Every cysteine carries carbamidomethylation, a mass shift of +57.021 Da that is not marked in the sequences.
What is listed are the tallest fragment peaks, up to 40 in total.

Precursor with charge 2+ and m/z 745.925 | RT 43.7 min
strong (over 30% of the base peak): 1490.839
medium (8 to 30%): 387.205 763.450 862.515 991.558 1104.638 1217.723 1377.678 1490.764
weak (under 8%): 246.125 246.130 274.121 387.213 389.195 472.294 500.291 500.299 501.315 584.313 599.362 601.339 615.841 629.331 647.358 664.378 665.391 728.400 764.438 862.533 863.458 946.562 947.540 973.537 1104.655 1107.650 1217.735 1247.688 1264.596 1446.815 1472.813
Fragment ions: a2 246.125 | b2 274.121 | b3 387.205 | a4 472.294 | b4 500.291 | y4 501.315 | a5 601.339 | b10-NH3^2+ 615.841 | b5 629.331 | y5-NH3 647.358 | y5 664.378 | b6 728.400 | y6 763.450 | y7 862.515 | y8-H2O 973.537 | y8 991.558 | y9 1104.638 | y10 1217.723 | b10 1247.688 | p 1490.839
Leading candidate: CILLEVVYRTPK [near certain]
Molecular formula: C68H115N17O18S
Intensity explained: 78%
Backbone bonds with an ion: 8 of 11
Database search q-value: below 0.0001
Residues whose order the peaks leave open: C1-I2, R9-T10, P11-K12

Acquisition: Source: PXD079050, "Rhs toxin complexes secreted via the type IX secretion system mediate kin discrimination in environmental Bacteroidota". Species sampled: Chryseobacterium nematophagum. Recorded for this sample: material: culture supernatant (secreted proteins); genotype: wild type; time: overnight culture; extract: TCA precipitation. Cleavage enzyme: trypsin. Instrument of acquisition: timsTOF HT.